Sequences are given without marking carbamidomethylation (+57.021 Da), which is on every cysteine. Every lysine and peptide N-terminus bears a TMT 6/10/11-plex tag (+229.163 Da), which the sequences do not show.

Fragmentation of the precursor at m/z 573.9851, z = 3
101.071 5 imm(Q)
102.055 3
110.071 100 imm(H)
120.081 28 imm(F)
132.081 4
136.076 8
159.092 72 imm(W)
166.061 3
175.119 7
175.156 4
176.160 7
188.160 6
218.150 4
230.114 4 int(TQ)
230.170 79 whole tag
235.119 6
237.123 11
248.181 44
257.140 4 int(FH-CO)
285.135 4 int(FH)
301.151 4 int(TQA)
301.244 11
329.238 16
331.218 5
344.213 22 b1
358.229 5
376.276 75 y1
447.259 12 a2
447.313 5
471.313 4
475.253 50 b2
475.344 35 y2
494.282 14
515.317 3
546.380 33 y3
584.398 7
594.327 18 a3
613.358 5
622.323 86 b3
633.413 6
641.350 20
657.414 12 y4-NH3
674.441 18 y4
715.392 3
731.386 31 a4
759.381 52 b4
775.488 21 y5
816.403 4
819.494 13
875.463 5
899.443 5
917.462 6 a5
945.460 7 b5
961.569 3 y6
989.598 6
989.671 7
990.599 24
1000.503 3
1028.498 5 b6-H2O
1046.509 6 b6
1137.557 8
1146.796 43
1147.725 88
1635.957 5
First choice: NMFHWTQAVK
ID confidence: 99%
Chemical formula: C74[13C]8H124N18[15N]2O18S
Calculated monoisotopic mass: 1718.9332 Da
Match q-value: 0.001
Source protein: Gastric triacylglycerol lipase (LIPF, P07098)
Protein's organism: Homo sapiens
Observed mass: 1718.933 Da
Order not shown by the fragments: none

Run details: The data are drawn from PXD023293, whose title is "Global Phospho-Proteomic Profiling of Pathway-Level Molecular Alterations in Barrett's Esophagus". Sample from Homo sapiens. The sample: material: esophageal biopsy; multiplexed: Barrett's esophagus, paired adjacent normal and non-Barrett's control biopsies. Proteins were cut into peptides with trypsin. Instrument of acquisition: Q Exactive HF-X. Multiply charged fragments may be listed at their singly charged m/z, since the data were charge-deconvoluted.